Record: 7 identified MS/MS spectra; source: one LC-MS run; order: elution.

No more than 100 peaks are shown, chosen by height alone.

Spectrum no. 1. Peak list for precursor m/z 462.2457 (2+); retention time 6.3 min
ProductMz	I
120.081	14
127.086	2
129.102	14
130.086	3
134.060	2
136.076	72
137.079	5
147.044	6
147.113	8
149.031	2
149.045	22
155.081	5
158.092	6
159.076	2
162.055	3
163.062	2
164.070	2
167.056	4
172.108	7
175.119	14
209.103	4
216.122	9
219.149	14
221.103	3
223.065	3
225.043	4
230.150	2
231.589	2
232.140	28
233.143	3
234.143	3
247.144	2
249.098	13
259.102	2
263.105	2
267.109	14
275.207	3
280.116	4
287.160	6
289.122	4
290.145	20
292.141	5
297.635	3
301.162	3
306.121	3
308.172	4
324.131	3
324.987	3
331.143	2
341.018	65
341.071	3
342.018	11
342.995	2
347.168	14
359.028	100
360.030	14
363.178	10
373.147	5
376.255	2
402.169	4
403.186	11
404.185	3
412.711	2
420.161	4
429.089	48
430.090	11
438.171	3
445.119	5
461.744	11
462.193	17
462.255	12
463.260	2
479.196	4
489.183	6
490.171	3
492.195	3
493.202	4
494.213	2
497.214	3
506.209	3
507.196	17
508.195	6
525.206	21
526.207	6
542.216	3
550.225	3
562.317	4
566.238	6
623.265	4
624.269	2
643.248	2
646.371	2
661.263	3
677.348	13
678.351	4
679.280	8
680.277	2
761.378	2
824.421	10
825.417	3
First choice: VFDADTKK
Conf.: 90%
Mass error: +0.9 ppm | Matched intensity: 11%
Fragment annotation:
129.102  y1-H2O
120.081  imm F
219.149  a2
677.348  y6
824.421  y7
147.113  y1
678.351  y6 isotope
562.317  y5
275.207  y2
825.417  y7 isotope
130.086  y1-NH3
247.144  b2
412.711  y7++
376.255  y3

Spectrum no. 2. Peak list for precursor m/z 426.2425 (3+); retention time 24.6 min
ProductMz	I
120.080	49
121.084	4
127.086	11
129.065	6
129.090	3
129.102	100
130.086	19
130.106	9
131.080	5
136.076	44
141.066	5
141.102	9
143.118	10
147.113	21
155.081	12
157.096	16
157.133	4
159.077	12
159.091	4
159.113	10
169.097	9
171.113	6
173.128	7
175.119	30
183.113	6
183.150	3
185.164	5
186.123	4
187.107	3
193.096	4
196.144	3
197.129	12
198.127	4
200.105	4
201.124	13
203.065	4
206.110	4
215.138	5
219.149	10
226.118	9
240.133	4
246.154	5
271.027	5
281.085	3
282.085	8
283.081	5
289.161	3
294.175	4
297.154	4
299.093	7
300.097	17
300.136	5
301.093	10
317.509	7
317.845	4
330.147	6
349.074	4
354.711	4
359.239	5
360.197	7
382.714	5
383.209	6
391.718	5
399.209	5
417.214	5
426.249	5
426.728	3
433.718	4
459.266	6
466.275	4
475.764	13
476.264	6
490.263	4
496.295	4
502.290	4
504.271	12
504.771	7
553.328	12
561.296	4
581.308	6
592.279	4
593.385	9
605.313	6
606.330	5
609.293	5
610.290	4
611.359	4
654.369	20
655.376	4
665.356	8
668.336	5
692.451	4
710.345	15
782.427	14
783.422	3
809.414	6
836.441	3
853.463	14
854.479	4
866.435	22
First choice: GVLGPAQTGHIAR
Conf.: 99%
Mass error: +0.7 ppm | Matched intensity: 34%
Fragment annotation:
129.102  a2
175.119  y1
654.369  y6
157.096  b2
853.463  y8
782.427  y7
475.764  y9++
504.271  y10++
553.328  y5
130.106  a2 isotope
226.118  internal GPA
504.771  y10++ isotope
383.209  y7-NH3++
476.264  y9++ isotope
606.330  b7-NH3
359.239  y3
246.154  y2
391.718  y7++
382.714  y7-H2O++
655.376  y6 isotope
297.154  internal PAQ
496.295  y4
836.441  y8-NH3

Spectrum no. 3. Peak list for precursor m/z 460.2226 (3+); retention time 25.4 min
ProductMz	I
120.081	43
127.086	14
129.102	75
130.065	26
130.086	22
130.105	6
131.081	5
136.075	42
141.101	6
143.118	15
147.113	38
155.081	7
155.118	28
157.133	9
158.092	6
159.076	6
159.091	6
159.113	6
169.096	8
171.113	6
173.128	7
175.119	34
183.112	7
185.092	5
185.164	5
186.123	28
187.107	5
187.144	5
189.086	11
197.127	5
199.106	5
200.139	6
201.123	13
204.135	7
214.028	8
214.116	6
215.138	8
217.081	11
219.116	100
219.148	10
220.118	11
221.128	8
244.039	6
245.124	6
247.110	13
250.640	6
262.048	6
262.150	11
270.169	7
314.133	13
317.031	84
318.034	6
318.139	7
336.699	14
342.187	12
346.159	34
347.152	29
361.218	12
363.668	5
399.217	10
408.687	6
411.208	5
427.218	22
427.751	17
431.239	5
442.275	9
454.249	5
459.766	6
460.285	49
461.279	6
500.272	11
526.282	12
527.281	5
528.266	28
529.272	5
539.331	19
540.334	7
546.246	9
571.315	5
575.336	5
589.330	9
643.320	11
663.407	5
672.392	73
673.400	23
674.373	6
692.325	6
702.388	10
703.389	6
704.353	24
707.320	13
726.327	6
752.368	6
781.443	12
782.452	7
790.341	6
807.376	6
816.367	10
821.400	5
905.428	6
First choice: RGGAWM[Oxidation]DEVVSR
Conf.: 90%
Mass error: +0.0 ppm | Matched intensity: 13%
Fragment annotation:
175.119  y1
528.266  b5
704.353  y6
361.218  y3
342.187  b4
262.150  y2
500.272  a5
589.330  y5
442.275  y4-H2O
546.246  y9-NH3++
726.327  b7-CH4SO
159.091  imm W
245.124  y2-NH3
158.092  y1-NH3
571.315  y5-H2O
529.272  b5 isotope

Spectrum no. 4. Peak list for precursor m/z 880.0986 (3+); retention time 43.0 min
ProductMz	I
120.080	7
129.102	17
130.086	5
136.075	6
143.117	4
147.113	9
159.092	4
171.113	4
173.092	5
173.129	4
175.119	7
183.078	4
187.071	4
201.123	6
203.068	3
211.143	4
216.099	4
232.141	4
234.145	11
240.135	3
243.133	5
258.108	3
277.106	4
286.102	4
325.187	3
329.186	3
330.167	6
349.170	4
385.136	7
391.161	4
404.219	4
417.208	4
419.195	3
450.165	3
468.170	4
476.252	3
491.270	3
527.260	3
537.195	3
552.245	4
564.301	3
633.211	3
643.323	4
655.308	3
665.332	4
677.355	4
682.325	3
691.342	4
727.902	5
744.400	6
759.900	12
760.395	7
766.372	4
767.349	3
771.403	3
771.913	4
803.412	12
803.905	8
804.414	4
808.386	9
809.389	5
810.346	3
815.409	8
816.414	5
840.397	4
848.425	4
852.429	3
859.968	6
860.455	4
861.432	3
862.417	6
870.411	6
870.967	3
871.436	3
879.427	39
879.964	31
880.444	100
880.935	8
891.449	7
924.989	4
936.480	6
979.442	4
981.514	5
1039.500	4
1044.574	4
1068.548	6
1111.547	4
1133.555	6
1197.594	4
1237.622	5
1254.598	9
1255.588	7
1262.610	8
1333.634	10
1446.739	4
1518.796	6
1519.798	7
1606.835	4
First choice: EADSTSSLEISPALDSVKPM[Oxidation]GSSVSK
Conf.: 90%
Mass error: +1.8 ppm | Matched intensity: 23% | Source protein: Expressed protein (At2g34310, O80780)
Fragment annotation:
129.102  y1-H2O
759.900  y15++
803.412  y16++
234.145  y2
808.386  y8
147.113  y1
760.395  y15++ isotope
385.136  b4-H2O
1519.798  y15 isotope
1518.796  y15
859.968  y17++
330.167  internal SLE
936.480  y9
727.902  y15-CH4SO++
1237.622  y12
809.389  y8 isotope
130.086  y1-NH3
173.092  a2
183.078  b2-H2O
564.301  y6
Likely also present: VSAGLAENQSLSEAWAK [z=2] - y6 691.342, y10 1133.555, y11 1262.610, y12 1333.634

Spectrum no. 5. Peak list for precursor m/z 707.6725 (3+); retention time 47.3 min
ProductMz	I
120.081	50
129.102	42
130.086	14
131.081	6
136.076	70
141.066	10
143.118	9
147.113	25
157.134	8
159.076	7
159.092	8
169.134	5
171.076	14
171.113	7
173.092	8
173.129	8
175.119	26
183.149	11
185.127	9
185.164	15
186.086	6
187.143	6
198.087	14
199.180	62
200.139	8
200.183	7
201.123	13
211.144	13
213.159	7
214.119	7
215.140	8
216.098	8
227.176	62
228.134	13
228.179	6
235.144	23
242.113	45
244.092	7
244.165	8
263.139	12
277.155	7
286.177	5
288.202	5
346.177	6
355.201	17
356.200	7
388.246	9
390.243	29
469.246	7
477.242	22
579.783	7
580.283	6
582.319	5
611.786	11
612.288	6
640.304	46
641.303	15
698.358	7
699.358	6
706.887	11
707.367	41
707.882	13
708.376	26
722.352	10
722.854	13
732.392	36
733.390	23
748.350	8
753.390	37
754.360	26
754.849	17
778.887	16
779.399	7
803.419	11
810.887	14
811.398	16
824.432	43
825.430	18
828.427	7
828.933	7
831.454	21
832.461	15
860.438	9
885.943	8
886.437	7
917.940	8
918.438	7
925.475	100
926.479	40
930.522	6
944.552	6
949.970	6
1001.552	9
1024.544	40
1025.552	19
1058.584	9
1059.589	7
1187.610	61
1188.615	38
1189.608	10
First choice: GTGADVIGLDWTVDM[Oxidation]ADGRR
Conf.: 90%
Mass error: +0.0 ppm | Matched intensity: 13%
Fragment annotation:
175.119  y1
754.360  y13++
810.887  y14++
198.087  b3-H2O
722.854  y13-CH4SO++ isotope
611.786  y10++
722.352  y13-CH4SO++
141.066  b2-H2O
860.438  y15++
388.246  y3
159.092  imm W
885.943  y16-CH4SO++
917.940  y16++
216.098  b3
828.427  y15-CH4SO++
579.783  y10-CH4SO++
886.437  y16-CH4SO++ isotope
828.933  y15-CH4SO++ isotope
159.076  b2
918.438  y16++ isotope
131.081  a2
580.283  y10-CH4SO++ isotope
612.288  y10++ isotope

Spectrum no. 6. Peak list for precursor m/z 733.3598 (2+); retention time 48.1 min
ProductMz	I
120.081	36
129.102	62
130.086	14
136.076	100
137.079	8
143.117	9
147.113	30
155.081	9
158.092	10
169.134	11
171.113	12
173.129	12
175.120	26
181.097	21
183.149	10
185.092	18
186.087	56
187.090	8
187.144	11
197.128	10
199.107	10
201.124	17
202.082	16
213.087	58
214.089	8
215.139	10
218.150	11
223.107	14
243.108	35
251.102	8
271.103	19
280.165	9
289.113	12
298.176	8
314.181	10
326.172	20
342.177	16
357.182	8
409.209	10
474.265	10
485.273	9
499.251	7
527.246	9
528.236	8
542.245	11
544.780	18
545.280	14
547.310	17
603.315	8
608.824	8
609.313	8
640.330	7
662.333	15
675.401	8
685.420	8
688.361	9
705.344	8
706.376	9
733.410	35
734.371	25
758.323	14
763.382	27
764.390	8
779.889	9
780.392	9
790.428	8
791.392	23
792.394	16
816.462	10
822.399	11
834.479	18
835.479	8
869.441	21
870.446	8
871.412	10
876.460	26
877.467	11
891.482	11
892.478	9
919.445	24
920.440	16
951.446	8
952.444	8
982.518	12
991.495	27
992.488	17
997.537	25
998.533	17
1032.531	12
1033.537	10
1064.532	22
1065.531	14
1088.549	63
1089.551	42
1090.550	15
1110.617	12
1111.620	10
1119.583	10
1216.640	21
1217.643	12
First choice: SNSILENAFEDVK
Conf.: 90%
Mass error: -3.1 ppm | Matched intensity: 15%
Fragment annotation:
129.102  y1-H2O
120.081  imm F
147.113  y1
1064.532  y9
271.103  b3-H2O
202.082  b2
1065.531  y9 isotope
130.086  y1-NH3
289.113  b3
822.399  y7
951.446  y8
952.444  y8 isotope
Likely also present: KKFETLSYLPDLTDSELAK [z=3] - y2 218.150, y5 547.310, y6 662.333, y7 763.382, y9 991.495, b8 997.537, y10 1088.549, b9 1110.617

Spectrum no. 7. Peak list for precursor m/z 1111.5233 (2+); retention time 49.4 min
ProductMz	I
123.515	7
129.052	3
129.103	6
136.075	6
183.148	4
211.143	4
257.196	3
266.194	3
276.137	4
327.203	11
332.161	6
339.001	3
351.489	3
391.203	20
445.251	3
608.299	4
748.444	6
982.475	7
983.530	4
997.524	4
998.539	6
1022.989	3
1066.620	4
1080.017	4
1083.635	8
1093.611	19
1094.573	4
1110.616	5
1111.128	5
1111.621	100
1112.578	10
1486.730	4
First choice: IPYAYGM[Oxidation]GLISDEIYEPM[Oxidation]K
Conf.: 90%
Mass error: -0.1 ppm | Matched intensity: 26%
Fragment annotation:
391.203  y3
327.203  y3-CH4SO
982.475  b9
136.075  imm Y
332.161  internal PYA
129.103  y1-H2O
211.143  b2
183.148  a2
608.299  b5
276.137  y2-H2O
445.251  b4

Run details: Sample source (organism): Arabidopsis thaliana. Cleaved with trypsin. Recorded with HCD fragmentation (instrument: Orbitrap Exploris 480).